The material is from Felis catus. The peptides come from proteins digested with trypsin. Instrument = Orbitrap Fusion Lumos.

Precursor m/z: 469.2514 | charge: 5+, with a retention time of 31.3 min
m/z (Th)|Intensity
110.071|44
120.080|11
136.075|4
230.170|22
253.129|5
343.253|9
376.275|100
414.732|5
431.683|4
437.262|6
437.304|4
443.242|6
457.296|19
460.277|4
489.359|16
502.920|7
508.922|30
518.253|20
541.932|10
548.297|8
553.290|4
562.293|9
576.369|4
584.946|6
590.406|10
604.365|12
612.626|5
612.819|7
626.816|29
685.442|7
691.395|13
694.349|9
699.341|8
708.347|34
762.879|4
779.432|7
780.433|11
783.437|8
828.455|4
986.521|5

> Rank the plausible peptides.
[TMT6plex]-LNFSHGTHEYHAETIK[TMT6plex]
Estimated confidence: 0.99
Could also be: -

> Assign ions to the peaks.
y1 = 376.275; y2 = 489.359; y3 = 590.406; b1 = 343.253; b2 = 457.296; b3 = 604.365; b4 = 691.395; b5 = 828.455; b5²⁺ = 414.732; b6²⁺ = 443.242; b7 = 986.521; b8²⁺ = 562.293; b9²⁺ = 626.816; b10²⁺ = 708.347; b11³⁺ = 518.253; b12³⁺ = 541.932; b13³⁺ = 584.946; b8-H2O²⁺ = 553.290; b10-H2O²⁺ = 699.341; a3 = 576.369; immonium H = 110.071; immonium F = 120.080; immonium Y = 136.075; tag ion = 230.170

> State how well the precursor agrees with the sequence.
The calculated value is m/z 469.2517, and the resulting error is -0.6 ppm.

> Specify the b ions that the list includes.
b1, b2, b3, b4, b5, b6, b7, b8, b9, b10, b11, b12 and b13.

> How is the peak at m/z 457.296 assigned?
You are looking at b2 at m/z 457.296, which corresponds to the first 2 residues (LN), charge 1+.